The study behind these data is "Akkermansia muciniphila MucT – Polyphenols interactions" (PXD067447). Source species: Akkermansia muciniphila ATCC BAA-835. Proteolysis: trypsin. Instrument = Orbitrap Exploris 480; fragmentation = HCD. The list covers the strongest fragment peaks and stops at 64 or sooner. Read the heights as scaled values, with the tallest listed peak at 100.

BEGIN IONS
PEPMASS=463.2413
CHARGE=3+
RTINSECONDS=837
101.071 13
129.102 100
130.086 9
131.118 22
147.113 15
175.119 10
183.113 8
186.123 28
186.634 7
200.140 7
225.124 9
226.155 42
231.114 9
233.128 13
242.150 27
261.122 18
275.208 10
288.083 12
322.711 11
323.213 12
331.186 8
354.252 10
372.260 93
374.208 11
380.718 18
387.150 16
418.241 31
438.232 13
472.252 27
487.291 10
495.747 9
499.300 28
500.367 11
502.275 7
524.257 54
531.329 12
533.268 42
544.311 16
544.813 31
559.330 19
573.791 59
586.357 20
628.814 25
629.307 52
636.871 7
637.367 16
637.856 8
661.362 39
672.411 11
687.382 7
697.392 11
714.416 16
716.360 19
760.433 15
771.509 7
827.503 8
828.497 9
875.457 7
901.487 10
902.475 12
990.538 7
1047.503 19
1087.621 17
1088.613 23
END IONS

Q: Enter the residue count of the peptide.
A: The peptide is 13 residues long.

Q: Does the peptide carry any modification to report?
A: No reportable modification.

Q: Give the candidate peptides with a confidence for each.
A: IQVGDDVKDGSVR
Match confidence: good

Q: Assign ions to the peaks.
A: imm Q 101.071, y1 175.119, b2-NH3 225.124, b2 242.150, internal GDD 288.083, y6++ 331.186, y7++ 380.718, internal VGDD 387.150, y4 418.241, y8++ 438.232, y9++ 495.747, y10++ 524.257, y5 533.268, y11++ 573.791, y12-H2O++ 628.814, y12-NH3++ 629.307, y6 661.362, y7 760.433, y8 875.457, y10 1047.503
Probable co-eluting peptide: IGKPYIQVDPKK [z=3] - y1 147.113, y2 275.208, y3 372.260, y4 487.291, y5 586.357, b6 672.411, y6 714.416, y7 827.503, y9 1087.621